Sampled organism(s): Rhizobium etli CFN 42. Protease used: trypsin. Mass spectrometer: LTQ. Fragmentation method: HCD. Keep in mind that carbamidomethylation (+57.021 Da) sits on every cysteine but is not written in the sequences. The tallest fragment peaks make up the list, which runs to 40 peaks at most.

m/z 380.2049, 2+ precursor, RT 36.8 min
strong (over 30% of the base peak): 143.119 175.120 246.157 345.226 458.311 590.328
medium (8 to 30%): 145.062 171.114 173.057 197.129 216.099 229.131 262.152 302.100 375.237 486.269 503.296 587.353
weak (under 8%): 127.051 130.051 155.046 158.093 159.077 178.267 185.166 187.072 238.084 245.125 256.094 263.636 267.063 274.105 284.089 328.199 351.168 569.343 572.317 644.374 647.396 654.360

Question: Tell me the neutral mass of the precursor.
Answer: It is 758.395 Da, since (m/z − 1.00728) × 2 gives that value.

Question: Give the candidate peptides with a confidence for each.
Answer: {"DGEIVAR": "very strong, 99%"}

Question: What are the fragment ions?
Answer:
* 143.119 = int. VA-CO
* 145.062 = a2
* 155.046 = b2-H2O
* 158.093 = y1-NH3
* 159.077 = int. GE-CO
* 171.114 = int. VA
* 173.057 = b2
* 175.120 = y1
* 187.072 = int. GE
* 229.131 = y2-NH3
* 246.157 = y2
* 274.105 = a3
* 284.089 = b3-H2O
* 302.100 = b3
* 328.199 = y3-NH3
* 345.226 = y3
* 458.311 = y4
* 569.343 = y5-H2O
* 587.353 = y5
* 644.374 = y6

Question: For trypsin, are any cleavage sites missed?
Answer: No, none.

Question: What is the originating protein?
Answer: Glutathione peroxidase (btuE, Q2K9T7), residues 153 to 159.